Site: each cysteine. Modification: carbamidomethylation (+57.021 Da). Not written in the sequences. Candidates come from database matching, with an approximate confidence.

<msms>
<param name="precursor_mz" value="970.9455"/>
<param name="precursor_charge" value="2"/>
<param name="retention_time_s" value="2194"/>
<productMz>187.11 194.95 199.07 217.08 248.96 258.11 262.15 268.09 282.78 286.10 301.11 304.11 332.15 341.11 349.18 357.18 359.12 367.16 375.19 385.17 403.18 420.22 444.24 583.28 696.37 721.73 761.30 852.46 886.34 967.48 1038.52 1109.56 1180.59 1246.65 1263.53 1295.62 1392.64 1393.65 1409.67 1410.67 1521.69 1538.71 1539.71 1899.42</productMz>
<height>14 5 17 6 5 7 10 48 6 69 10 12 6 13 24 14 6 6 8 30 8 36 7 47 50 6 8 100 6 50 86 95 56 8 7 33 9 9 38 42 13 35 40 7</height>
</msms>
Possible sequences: {"DTSVENDAAADGVLYASSR": "near certain"}
Modified residues: none
Chemical formula: C79H125N23O34
Precursor mass error: +0.3 ppm
Intensity explained: 88%
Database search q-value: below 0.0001
Neutral mass: 1939.876 Da
Fragment assignments: 262.15 = y2, 349.18 = y3, 420.22 = y4, 583.28 = y5, 696.37 = y6, 852.46 = y8, 967.48 = y9, 1038.52 = y10, 1109.56 = y11, 1180.59 = y12, 1295.62 = y13, 1409.67 = y14, 1538.71 = y15, 217.08 = b2, 304.11 = b3, 403.18 = b4, 761.30 = b7, 332.15 = y3-NH3, 1392.64 = y14-NH3, 199.07 = b2-H2O, 286.10 = b3-H2O, 385.17 = b4-H2O, 886.34 = b9-NH3, 375.19 = a4, 187.11 = int SV, 258.11 = int DAA, 301.11 = int NDA, 341.11 = int END-H2O, 359.12 = int END, 1393.65 = y14-NH3 isotope, 1410.67 = y14 isotope, 1539.71 = y15 isotope

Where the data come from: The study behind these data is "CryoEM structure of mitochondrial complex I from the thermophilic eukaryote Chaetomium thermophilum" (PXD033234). Sampled organism(s): Thermochaetoides thermophila. The sample: material: purified mitochondrial complex I. Enzymatic digestion was performed using trypsin. MS instrument: Orbitrap Fusion Lumos | fragmentation: HCD.